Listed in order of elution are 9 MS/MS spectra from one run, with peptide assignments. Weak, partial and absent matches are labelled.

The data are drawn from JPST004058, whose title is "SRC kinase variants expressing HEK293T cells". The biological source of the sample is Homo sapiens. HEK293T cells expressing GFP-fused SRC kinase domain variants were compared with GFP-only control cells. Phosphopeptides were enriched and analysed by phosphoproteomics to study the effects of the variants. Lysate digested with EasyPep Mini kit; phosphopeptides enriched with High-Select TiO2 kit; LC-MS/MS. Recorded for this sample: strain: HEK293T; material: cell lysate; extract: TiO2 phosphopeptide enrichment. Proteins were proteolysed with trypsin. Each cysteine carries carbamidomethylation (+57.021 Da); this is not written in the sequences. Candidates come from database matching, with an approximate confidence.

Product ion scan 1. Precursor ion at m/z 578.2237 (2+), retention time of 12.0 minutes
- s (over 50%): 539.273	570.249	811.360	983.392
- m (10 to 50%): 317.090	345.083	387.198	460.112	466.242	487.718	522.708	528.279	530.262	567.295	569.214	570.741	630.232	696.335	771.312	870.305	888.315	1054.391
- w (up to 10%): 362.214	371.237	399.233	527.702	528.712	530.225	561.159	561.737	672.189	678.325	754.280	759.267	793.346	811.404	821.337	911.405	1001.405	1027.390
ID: TY(+79.97)DETYQR - 99%
Modifications: phosphorylation on Y2
Calculated monoisotopic mass: 1154.4281 Da
Matched intensity: 40%
Source protein: Protein phosphatase 1 regulatory subunit 12A (PPP1R12A, O14974)
Identified fragments: 317.090: a2, 345.083: b2, 460.112: b3, 466.242: y3, 527.702: y7++, 567.295: y4, 569.214: prec-H2O++, 672.189: b5-H2O, 678.325: y5-H2O, 696.335: y5, 793.346: y6-H2O, 811.360: y6, 1054.391: y7

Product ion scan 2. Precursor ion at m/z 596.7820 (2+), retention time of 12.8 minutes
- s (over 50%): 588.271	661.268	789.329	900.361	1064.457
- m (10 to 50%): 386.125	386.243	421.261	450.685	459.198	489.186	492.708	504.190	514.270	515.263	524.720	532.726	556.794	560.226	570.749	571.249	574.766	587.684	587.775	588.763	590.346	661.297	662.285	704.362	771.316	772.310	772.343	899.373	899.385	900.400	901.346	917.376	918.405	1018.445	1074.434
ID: KFQQTAAY(+79.97)R - 99%
Modifications: phosphorylation on Y8
Calculated monoisotopic mass: 1191.5438 Da
Matched intensity: 70%
Source protein: Leucine zipper transcription factor-like protein 1 (LZTFL1, Q9NQ48)
Identified fragments: 450.685: y7-NH3++, 459.198: y7++, 489.186: y3, 514.270: b4-H2O, 515.263: b4-NH3, 532.726: y8++, 560.226: y4, 587.775: prec-H2O++, 588.271: prec-NH3++, 661.268: y5, 704.362: b6, 771.316: y6-H2O, 772.310: y6-NH3, 789.329: y6, 899.373: y7-H2O, 900.361: y7-NH3, 917.376: y7, 1018.445: b8, 1064.457: y8

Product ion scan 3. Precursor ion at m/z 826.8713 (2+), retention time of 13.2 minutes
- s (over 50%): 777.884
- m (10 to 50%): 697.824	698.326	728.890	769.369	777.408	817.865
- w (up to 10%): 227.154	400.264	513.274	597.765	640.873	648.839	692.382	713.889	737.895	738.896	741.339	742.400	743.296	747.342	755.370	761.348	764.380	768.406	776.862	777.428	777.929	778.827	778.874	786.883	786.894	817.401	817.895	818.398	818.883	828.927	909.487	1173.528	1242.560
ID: RRS(+79.97)PS(+79.97)PTPTPGPSR - 55%; or RRS(+79.97)PSPTPT(+79.97)PGPSR - 20%; or RRS(+79.97)PSPT(+79.97)PTPGPSR - 10%; or another sequence or form - 15%
Identified fragments, assuming the first: 513.274: y5, 777.884: prec-H3PO4++, 817.865: prec-H2O++, 909.487: y9, 1173.528: y11, 1242.560: y12-H3PO4

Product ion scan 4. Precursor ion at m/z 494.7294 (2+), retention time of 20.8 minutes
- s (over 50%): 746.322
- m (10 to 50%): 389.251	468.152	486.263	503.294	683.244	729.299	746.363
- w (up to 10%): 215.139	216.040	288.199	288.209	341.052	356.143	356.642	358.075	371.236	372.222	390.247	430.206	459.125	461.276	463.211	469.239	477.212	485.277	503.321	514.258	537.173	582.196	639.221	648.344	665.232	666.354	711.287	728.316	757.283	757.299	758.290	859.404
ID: ELY(+79.97)NTIR - 95%
Modifications: phosphorylation on Y3
Calculated monoisotopic mass: 987.4427 Da
Matched intensity: 74%
Identified fragments: 215.139: a2, 216.040: imm Y(ph), 288.199: y2, 371.236: y3-H2O, 372.222: y3-NH3, 389.251: y3, 430.206: y6++, 459.125: internal Y(+79.97)NT, 468.152: b3-H2O, 485.277: y4-H2O, 486.263: y4-NH3, 503.294: y4, 582.196: b4-H2O, 683.244: b5-H2O, 728.316: y5-H2O, 729.299: y5-NH3, 746.322: y5, 859.404: y6

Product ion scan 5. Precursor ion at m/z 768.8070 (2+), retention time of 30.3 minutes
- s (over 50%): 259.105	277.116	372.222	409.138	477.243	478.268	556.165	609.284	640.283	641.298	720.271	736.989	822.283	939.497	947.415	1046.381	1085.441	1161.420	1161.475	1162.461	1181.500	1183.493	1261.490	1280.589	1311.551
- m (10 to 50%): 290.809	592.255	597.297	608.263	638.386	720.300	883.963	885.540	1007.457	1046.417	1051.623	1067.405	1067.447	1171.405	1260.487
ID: EFVDYYY(+79.97)STNR - 98%
Modifications: phosphorylation on Y7
Calculated monoisotopic mass: 1535.5970 Da
Matched intensity: 24%
Source protein: Lysine-specific demethylase PHF2 (PHF2, O75151)
Identified fragments: 259.105: b2-H2O, 277.116: b2, 477.243: y4, 720.271: y5, 1046.381: y7, 1161.420: y8, 1260.487: y9, 1261.490: y9 iso1

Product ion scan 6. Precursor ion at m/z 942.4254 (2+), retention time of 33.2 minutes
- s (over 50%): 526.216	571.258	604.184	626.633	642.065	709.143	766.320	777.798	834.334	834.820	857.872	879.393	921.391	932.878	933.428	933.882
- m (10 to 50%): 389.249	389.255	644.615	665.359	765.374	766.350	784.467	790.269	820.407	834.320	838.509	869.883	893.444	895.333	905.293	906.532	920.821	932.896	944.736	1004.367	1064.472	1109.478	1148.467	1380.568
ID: FKVES(+79.97)EQQYFEIEK - 35%; or FKVESEQQY(+79.97)FEIEK - 25%; or another sequence or form - 40%
Identified fragments, assuming the first: 665.359: y5, 893.444: prec-H3PO4++, 933.428: prec-H2O++, 1380.568: y10

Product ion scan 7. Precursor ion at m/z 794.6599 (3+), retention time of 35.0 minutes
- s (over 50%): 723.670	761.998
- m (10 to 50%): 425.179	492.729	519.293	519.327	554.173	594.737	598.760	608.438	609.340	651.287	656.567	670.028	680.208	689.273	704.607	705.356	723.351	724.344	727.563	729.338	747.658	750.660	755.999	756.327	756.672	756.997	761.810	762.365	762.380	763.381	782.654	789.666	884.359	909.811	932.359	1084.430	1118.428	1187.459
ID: QDKPMDTS(+79.97)VLS(+79.97)EEGGEPFQK - 65%; or QDKPMDT(+79.97)SVLS(+79.97)EEGGEPFQK - 20%
Source protein: TP53-binding protein 1 (TP53BP1, Q12888)
Identified fragments, assuming the first: 492.729: b9-H3PO4++, 519.293: y4, 705.356: y6, 761.810: b13-H3PO4++, 761.998: prec-H3PO4+++, 762.380: y7, 1118.428: b19++, 1187.459: y10

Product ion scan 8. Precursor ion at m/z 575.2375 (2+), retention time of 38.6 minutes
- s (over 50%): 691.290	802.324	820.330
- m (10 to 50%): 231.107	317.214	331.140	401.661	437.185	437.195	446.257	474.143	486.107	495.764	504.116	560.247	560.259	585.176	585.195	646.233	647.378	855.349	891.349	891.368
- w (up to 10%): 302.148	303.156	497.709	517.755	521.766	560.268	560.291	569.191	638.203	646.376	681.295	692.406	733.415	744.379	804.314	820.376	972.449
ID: (-17.03)-QFAEMY(+79.97)VAK - 99%
Modifications: cyclisation to pyroglutamate on the N-terminus and phosphorylation on Y6
Calculated monoisotopic mass: 1148.4613 Da
Matched intensity: 56%
Source protein: Elongation factor 2 (EEF2, P13639)
Identified fragments: 302.148: a3, 317.214: y3, 401.661: y6-H2O++, 437.185: y7-H2O++, 474.143: internal MY(+79.97)V, 486.107: internal EMY(+79.97)-H2O, 504.116: internal EMY(+79.97), 560.247: y4, 691.290: y5, 802.324: y6-H2O, 820.330: y6, 891.368: y7

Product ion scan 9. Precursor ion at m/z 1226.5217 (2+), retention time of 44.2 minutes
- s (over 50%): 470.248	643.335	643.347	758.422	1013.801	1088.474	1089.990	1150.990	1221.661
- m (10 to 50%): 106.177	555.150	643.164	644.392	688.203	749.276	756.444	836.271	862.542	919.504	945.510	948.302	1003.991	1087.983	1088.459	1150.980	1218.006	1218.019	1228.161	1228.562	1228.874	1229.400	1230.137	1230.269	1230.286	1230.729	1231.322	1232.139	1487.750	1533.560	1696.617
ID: YNPMY(+79.97)SEPVDQEYLPEELR - 90%
Modifications: phosphorylation on Y5
Calculated monoisotopic mass: 2451.0342 Da
Matched intensity: 25%
Source protein: ATPase WRNIP1 (WRNIP1, Q96S55)
Identified fragments: 643.347: y5, 756.444: y6, 836.271: b6, 919.504: y7, 948.302: b7-NH3, 1087.983: y17++, 1218.006: prec-NH3++, 1487.750: y12, 1533.560: b12, 1696.617: b13